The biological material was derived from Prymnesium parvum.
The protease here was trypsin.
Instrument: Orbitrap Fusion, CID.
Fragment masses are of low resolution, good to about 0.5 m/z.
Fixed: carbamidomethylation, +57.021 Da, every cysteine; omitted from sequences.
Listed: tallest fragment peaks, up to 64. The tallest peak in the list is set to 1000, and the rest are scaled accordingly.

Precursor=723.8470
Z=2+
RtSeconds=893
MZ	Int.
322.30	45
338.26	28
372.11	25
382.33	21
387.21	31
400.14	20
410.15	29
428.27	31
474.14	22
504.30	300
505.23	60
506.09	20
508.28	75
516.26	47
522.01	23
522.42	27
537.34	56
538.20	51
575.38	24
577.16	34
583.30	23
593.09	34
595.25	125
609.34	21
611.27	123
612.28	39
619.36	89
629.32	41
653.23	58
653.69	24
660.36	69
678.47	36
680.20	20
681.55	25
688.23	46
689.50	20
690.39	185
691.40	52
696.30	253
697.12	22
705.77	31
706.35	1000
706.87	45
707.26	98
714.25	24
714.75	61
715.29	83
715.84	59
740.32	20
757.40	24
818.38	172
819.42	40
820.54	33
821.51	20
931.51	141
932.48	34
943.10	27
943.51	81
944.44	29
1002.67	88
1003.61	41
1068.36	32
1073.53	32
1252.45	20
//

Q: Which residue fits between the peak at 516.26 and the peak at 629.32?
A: The observed gap, 113.06, agrees with the residue mass of leucine or isoleucine (L/I), 113.08.

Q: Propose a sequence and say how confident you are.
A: GSNDAALQADGSGKR
Estimated probability: 99%

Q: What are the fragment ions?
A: 428.27 = b5-NH3 | 504.30 = y5 | 505.23 = y5 isotope | 516.26 = b6 | 537.34 = y11++ | 595.25 = y12++ | 611.27 = b7-H2O | 619.36 = y6 | 629.32 = b7 | 690.39 = y7 | 691.40 = y7 isotope | 740.32 = b8-NH3 | 757.40 = b8 | 818.38 = y8 | 819.42 = y8 isotope | 931.51 = y9 | 932.48 = y9 isotope | 943.51 = b10 | 944.44 = b10 isotope | 1002.67 = y10 | 1003.61 = y10 isotope | 1073.53 = y11

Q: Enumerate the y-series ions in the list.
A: y5, y6, y7, y8, y9, y10, y11 and y12.

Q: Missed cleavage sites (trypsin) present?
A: Yes; the enzyme missed 1, after K14.

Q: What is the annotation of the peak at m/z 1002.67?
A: At m/z 1002.67: y10, corresponding to the last 10 residues (ALQADGSGKR), charge 1+.

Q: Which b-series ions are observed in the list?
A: b6, b7, b8 and b10.